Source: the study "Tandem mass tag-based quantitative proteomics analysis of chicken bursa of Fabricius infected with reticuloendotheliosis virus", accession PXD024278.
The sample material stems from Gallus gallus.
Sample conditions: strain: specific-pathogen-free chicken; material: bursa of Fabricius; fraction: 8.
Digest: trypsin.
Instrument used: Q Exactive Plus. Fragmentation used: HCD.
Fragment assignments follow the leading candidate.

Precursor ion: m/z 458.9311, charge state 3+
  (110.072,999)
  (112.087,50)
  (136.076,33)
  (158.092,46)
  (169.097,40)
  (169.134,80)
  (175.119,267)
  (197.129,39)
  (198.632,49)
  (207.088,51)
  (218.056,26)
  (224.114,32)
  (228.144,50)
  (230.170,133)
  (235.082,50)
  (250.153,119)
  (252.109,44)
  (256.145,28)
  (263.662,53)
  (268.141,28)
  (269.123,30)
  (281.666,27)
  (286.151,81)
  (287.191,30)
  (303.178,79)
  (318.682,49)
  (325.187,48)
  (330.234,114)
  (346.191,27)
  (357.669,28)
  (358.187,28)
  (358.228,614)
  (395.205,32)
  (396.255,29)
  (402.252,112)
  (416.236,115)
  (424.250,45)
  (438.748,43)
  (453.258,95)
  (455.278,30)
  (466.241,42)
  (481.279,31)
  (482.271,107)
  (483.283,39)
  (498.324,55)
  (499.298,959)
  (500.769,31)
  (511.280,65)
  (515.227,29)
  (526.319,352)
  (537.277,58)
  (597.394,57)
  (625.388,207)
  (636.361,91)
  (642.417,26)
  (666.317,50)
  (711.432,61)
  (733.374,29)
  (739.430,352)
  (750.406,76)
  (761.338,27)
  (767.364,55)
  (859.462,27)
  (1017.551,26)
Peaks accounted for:
y1 +R	175.119
y2 +Q	303.178
y4 +PV	499.298
y4^2	250.153
y5 +H	636.361
y5^2	318.682
y6 +N	750.406
y9 +PAV	1017.551
b1 +(tmt)-Q	358.228
b2 +P	455.278
b3 +A	526.319
b4 +V	625.388
b5 +N	739.430
b6^2 +H	438.748
y1-NH3	158.092
y2-NH3	286.151
y4-NH3	482.271
y6-NH3	733.374
y9-NH3^2	500.769
b6-NH3	859.462
a1	330.234
a3	498.324
a4	597.394
a5	711.432
p-NH3^3	453.258
int PA	169.097
int PV-CO	169.134
int PV	197.129
int NH-CO	224.114
int NH	252.109
int PVQ	325.187
imm(H)	110.072
imm(R-NH3)	112.087
cleaved tag	230.170
Best match: (tmt)-QPAVNHPVQR (0.99)
Modifications: a TMT 6/10/11-plex tag on the N-terminus | Error: -1.2 ppm | Matched intensity: 81% | Backbone bonds with an ion: 8 of 9 | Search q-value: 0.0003 | Source protein: Zona occludens protein 1 (TJP1, A0A8V1A0B4) | Species: Gallus gallus | Measured neutral mass: 1373.771 Da